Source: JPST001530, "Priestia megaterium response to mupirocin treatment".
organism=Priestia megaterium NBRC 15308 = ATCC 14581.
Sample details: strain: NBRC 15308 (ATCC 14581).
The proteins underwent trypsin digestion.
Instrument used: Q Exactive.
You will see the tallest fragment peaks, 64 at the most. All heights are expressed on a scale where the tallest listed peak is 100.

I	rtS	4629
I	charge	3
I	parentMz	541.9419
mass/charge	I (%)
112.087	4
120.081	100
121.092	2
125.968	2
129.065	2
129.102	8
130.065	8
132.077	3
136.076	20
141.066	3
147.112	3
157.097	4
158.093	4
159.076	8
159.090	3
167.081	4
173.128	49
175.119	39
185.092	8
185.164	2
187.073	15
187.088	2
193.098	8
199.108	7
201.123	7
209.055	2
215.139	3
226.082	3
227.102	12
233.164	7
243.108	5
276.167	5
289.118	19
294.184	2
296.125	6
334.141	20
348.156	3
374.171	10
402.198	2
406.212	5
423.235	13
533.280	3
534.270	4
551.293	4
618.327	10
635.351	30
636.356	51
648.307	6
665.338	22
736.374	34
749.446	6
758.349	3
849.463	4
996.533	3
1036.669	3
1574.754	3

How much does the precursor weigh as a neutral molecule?
1622.804 Da, found by subtracting 1.00728 from the m/z and multiplying the difference by 3.

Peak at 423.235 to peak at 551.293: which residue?
Subtraction gives 128.058, which matches the residue mass of glutamine (Q) (128.059).

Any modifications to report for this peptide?
None.

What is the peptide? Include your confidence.
- SLNSPEFIANQFTR (prob. 99%)

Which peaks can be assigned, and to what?
112.087: immonium R-NH3
120.081: immonium F
157.097: internal-SP-CO
158.093: y1-NH3
167.081: internal-SP-H2O
173.128: a2
175.119: y1
185.092: internal-SP
199.108: internal-PE-CO
201.123: b2
227.102: internal-PE
243.108: internal-NQ
276.167: y2
374.171: internal-PEF
402.198: b4
406.212: y3-NH3
423.235: y3
533.280: y4-H2O
534.270: y4-NH3
551.293: y4
648.307: y5-NH3
665.338: y5
736.374: y6
849.463: y7
996.533: y8

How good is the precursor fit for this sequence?
Compared with the calculated m/z (541.9424), the error amounts to -0.9 ppm.